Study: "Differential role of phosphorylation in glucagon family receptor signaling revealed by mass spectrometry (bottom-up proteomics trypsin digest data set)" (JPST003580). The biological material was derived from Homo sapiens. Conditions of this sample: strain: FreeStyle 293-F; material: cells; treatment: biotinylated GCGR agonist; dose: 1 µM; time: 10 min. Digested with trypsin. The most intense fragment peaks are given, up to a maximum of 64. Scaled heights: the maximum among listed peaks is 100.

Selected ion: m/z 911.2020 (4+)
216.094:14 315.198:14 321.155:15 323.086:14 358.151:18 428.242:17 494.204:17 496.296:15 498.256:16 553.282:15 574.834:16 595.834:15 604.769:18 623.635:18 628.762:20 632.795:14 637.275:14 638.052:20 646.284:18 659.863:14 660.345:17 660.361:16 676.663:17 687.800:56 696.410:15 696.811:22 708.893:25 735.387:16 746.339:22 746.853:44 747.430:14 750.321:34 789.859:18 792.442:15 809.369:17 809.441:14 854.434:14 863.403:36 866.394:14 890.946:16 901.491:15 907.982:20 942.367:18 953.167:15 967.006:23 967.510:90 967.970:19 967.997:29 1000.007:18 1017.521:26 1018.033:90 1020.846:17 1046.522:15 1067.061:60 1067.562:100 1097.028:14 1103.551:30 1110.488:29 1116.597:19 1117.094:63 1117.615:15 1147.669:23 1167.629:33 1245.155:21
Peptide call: [Carbamidomethyl]-YWSQQIEESTTVVTTQSAEVGAAETTLTELRR
Chance of being right: 35%
Next best: -
Neutral mass: 3640.779 Da
Fragment assignments:
mz,ion
1067.562,y20++ M+1
1067.061,y20++
863.403,b6+
750.321,b5+
1017.521,y19++
708.893,y13++
967.006,y18++
1116.597,y21++
494.204,b3+